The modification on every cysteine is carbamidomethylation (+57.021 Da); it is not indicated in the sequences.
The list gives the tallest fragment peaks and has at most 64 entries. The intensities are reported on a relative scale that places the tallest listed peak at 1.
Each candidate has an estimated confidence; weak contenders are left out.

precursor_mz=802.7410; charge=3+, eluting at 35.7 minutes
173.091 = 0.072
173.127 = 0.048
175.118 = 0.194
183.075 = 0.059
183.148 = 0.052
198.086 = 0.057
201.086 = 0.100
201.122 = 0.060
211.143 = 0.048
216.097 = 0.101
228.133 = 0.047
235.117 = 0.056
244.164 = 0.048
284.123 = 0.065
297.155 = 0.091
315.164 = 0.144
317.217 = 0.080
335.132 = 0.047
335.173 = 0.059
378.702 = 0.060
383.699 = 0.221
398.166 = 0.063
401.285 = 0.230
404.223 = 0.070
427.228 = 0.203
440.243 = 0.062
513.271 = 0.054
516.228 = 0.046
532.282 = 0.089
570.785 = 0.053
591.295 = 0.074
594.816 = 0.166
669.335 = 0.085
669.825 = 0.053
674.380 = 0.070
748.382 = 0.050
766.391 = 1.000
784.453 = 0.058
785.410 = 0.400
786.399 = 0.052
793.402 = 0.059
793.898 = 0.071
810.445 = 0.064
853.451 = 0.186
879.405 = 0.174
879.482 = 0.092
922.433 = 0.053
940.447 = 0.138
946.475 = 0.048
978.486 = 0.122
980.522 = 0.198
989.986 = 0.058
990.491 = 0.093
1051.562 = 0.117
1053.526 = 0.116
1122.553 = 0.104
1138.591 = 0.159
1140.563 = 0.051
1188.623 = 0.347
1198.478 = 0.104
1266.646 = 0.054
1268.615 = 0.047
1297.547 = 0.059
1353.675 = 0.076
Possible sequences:
1. VTNISHSSNISQSATLPHQTQR (prob. 0.99)
PTMs: none | Molecular formula: C99H164N34O36 | Intensity explained: 57% | From protein: Uncharacterized LOC115591284 (LOC115591284, A0A671UTC1) | Position in protein: 1034-1055 | Order not shown by the fragments: V1-T2, H6-N9, T20-Q21
What each peak is:
y6+: 766.39
y6++: 383.70
y8+: 980.52
y1+: 175.12
y10+: 1138.59
b3+: 315.16
b9+: 940.45
y9+: 1051.56
b10+: 1053.53
b11-H2O+: 1122.55
TN internal: 216.10
y18++ isotope: 990.49
y7+: 879.48
b3-H2O+: 297.16
y4+: 532.28
y5+: 669.34
y12+: 1353.68
AT internal: 173.09
y3+: 404.22
y7++: 440.24
b2+: 201.12
y5++: 335.17
y18++: 989.99
TN-H2O internal: 198.09
PH internal: 235.12
y11+: 1266.65
b9-H2O+: 922.43
b11++: 570.79
LP-CO internal: 183.15
b11+: 1140.56
y6-H2O+: 748.38
a2+: 173.13
LP internal: 211.14
y17++: 946.48
NI internal: 228.13
b12+: 1268.62

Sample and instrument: Organism(s): Sparus aurata. The digest was prepared with trypsin. Tandem mass spectra were obtained on Q Exactive.